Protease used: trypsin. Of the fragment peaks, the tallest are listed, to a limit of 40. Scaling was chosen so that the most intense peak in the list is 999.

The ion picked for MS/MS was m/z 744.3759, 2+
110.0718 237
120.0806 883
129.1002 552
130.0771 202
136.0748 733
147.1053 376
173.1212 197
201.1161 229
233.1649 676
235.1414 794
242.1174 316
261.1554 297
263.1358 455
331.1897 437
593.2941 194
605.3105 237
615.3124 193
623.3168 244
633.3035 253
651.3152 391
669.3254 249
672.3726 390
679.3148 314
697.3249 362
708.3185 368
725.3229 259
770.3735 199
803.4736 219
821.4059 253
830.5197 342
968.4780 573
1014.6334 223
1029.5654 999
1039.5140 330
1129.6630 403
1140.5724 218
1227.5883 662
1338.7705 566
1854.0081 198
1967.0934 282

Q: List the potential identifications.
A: FLSTAFIDFDPSK - 99%

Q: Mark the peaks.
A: 120.0806 -> F immonium, 233.1649 -> a2, 261.1554 -> b2, 593.2941 -> y5, 708.3185 -> y6, 821.4059 -> y7, 968.4780 -> y8, 1039.5140 -> y9, 1140.5724 -> y10, 1227.5883 -> y11

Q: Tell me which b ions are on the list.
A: b2.

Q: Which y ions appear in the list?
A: y5, y6, y7, y8, y9, y10 and y11.

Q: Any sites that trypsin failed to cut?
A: There are none.

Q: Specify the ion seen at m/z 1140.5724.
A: At m/z 1140.5724: y10, corresponding to the last 10 residues (TAFIDFDPSK), charge 1+.